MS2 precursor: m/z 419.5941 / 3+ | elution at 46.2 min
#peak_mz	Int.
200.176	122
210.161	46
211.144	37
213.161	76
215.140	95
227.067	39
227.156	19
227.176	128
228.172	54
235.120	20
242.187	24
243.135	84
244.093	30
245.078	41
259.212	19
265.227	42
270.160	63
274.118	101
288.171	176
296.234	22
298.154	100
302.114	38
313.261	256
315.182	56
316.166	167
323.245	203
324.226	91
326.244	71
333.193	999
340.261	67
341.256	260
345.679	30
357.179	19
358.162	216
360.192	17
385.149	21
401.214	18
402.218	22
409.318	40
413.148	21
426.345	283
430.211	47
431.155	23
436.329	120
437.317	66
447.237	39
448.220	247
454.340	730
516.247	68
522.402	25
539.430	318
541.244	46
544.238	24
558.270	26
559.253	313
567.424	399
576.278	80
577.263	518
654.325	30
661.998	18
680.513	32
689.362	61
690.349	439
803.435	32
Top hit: KVLLLLEN(deam)WK [very strong, 99%]
Modified residues: deamidation on N8
Monoisotopic mass: 1255.7540 Da
Precursor error: +5.1 ppm
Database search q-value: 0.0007
Neutral mass: 1255.760 Da
Ions assigned:
200.176 a2
210.161 b2-H2O
211.144 b2-NH3
213.161 int(VL)
215.140 int(LE-CO)
227.067 int(EN(deam)-H2O)
227.176 int(LL)
228.172 b2
243.135 int(LE)
245.078 int(EN(deam))
274.118 int(N(deam)W-CO)
302.114 int(N(deam)W)
313.261 a3
315.182 y2-H2O
316.166 y2-NH3
323.245 b3-H2O
324.226 b3-NH3
326.244 int(VLL)
333.193 y2
340.261 int(LLL)
341.256 b3
345.679 y5 2+
358.162 int(LEN(deam))
402.218 y6 2+
413.148 int(EN(deam)W-H2O)
426.345 a4
430.211 y3-H2O
431.155 int(EN(deam)W)
436.329 b4-H2O
437.317 b4-NH3
448.220 y3
454.340 b4
539.430 a5
559.253 y4-H2O
567.424 b5
577.263 y4
680.513 b6
690.349 y5
803.435 y6

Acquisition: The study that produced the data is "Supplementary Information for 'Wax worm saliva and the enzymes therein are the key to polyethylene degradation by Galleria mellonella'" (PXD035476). The specimen is from Galleria mellonella. Conditions of this sample: material: saliva; time: larva; medium: beeswax. Cleavage enzyme: trypsin. Acquisition was done on Q Exactive HF.